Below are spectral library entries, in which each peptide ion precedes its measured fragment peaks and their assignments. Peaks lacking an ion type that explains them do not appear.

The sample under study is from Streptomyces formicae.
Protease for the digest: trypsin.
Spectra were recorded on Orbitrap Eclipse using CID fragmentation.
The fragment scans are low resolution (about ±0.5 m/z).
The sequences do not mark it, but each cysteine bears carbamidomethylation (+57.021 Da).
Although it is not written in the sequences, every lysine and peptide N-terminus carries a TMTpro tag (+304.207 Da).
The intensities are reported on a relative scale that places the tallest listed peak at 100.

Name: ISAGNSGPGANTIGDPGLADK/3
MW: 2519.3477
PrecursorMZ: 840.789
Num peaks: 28
418.21 23 b1
451.36 25 y1
452.73 67 y6++
538.95 24 y8++
566.36 53 y2
637.39 85 y3
638.39 33 y3 13C
657.32 17 b12-H2O++
666.36 34 b12++
713.85 50 b13-H2O++
722.88 19 b13++
747.47 19 b5
751.63 12 b14++
808.86 35 b15++
815.30 12 y14++
891.40 25 b7
892.46 13 b7 13C
904.59 94 y6
905.57 56 y6 13C
942.93 58 b18++
978.40 35 b19++
1019.58 12 y7
1076.54 100 y8
1077.53 65 y8 13C
1116.54 19 b10
1230.66 17 b11
1444.73 13 b13
1616.73 23 b15
Probability correct: 99%